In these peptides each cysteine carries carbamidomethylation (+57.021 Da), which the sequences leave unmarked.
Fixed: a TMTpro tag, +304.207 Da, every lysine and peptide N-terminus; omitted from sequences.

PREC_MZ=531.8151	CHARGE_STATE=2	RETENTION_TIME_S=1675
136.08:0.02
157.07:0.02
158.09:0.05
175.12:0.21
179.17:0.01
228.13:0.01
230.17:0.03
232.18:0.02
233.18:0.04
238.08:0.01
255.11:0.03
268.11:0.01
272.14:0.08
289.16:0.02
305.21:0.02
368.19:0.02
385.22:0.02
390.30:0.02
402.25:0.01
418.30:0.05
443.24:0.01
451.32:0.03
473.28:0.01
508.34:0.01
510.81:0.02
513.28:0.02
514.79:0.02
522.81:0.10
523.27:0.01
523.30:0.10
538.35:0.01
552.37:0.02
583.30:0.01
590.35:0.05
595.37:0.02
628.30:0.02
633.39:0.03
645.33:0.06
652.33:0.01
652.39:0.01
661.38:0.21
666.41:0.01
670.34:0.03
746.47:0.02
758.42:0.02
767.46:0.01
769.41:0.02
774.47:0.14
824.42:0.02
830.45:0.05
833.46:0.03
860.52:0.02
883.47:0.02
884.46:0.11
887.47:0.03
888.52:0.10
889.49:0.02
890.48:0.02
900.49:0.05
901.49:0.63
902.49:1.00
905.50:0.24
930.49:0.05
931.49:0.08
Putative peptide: LDGALNR
Posterior probability: 0.90
Modifications: only the fixed ones
Chemical formula: C39[13C]7H80N12[15N]2O14
Intensity explained: 32%
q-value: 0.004
Observed mass: 1061.616 Da
Annotation: 175.12 y1+, 661.38 b4+, 774.47 b5+, 523.30 p-NH3++, 522.81 p-H2O++, 888.52 b6+, 272.14 y2-NH3+, 645.33 y6+, 418.30 b1+, 590.35 b3+, 158.09 y1-NH3+, 633.39 a4+, 513.28 y5-NH3+, 305.21 cleaved tag, 385.22 y3-NH3+, 746.47 a5+, 289.16 y2+, 390.30 a1+, 628.30 y6-NH3+, 860.52 a6+, 473.28 y4+, 402.25 y3+

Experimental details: Sample source (organism): Mus musculus. Recorded for this sample: extract: streptavidin-enriched biotinylated proteins; fraction: fraction 5. Proteins were cut into peptides with trypsin. The technique used to fragment the peptides was HCD.